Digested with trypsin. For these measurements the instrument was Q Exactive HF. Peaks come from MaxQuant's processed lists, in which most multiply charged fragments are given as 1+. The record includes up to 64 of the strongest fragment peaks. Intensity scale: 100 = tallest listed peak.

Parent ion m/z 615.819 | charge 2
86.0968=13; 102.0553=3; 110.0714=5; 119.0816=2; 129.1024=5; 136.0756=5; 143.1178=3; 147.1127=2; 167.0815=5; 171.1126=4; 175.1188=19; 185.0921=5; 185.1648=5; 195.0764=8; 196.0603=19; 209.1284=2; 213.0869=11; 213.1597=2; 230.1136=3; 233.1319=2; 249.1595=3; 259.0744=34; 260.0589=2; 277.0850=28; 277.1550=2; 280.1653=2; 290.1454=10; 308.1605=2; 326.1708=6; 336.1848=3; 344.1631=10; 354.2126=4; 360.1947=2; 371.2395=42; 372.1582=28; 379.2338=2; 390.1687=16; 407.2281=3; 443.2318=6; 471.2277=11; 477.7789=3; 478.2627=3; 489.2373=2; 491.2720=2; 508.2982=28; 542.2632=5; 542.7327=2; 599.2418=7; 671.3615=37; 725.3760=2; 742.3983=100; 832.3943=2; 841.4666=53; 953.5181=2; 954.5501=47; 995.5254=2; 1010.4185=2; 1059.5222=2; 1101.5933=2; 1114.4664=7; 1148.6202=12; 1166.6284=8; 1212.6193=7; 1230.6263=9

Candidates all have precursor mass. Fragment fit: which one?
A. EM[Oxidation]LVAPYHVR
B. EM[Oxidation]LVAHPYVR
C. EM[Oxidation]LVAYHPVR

Option C: EM[Oxidation]LVAYHPVR. Matching the b and y ions to the spectrum gives 11 for A, 11 for B and 13 for C.

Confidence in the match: 0.99
Peak labels: {"86.0968": "L/I immonium", "102.0553": "a(1)", "110.0714": "H immonium", "136.0756": "Y immonium", "143.1178": "internal VA-CO", "171.1126": "internal VA", "175.1188": "y(1)", "185.1648": "internal LV-CO", "213.0869": "b(2)-CH4SO", "213.1597": "internal LV", "259.0744": "b(2)-H2O", "277.0850": "b(2)", "326.1708": "b(3)-CH4SO", "336.1848": "y(5)++", "354.2126": "y(3)-NH3", "360.1947": "internal M[Oxidation]LV", "371.2395": "y(3)", "372.1582": "b(3)-H2O", "390.1687": "b(3)", "471.2277": "b(4)-H2O", "477.7789": "y(8)++", "489.2373": "b(4)", "491.2720": "y(4)-NH3", "508.2982": "y(4)", "542.2632": "b(5)-H2O", "671.3615": "y(5)", "725.3760": "y(6)-NH3", "742.3983": "y(6)", "841.4666": "y(7)", "954.5501": "y(8)", "1101.5933": "y(9)", "1230.6263": "prec"}